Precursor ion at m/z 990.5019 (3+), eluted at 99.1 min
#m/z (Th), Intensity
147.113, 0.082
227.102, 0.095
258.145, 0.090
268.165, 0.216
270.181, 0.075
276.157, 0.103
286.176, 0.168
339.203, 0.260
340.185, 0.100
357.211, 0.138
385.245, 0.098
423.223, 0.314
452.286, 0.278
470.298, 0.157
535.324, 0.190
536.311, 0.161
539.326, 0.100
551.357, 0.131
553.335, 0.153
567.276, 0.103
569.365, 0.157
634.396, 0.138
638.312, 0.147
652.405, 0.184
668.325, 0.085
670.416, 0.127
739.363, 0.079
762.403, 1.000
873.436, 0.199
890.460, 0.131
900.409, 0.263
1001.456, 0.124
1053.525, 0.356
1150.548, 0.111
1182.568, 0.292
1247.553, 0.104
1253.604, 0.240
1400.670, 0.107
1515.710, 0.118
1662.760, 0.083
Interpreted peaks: [(762.403, "y6"), (1053.525, "y8"), (423.223, "y3"), (1182.568, "y9"), (1253.604, "y10"), (268.165, "b3-18"), (873.436, "y7-17"), (652.405, "b7-18"), (286.176, "b3"), (536.311, "y4"), (569.365, "b6"), (357.211, "int(SVVA)"), (890.460, "y7"), (551.357, "b6-18"), (670.416, "b7"), (1515.710, "y12"), (1150.548, "y20^2"), (1400.670, "y11"), (276.157, "y2"), (567.276, "int(PSGPVE)"), (340.185, "int(PEL)"), (385.245, "b4"), (227.102, "int(PE)"), (258.145, "y2-18"), (1662.760, "y13"), (147.113, "y1"), (270.181, "int(VVA)")]
Peptide call: VSVVALTPSGPVEAFDFAEYQPELFEK (confidence 0.99)
Modifications: none
Molecular formula: C139H205N29O43
Calculated mass: 2968.4746 Da
Cleavages seen: 16 of 26
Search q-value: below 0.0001
Source protein: Collagen alpha-3(VI) chain (COL6A3, E1BB91)
Measured neutral mass: 2968.484 Da

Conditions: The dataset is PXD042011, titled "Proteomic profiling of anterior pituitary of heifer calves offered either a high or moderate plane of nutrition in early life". The sample comes from Bos taurus. Sample details: material: anterior pituitary; time: 21 weeks of age. The peptides come from proteins digested with trypsin. Acquisition: HCD on Q Exactive HF.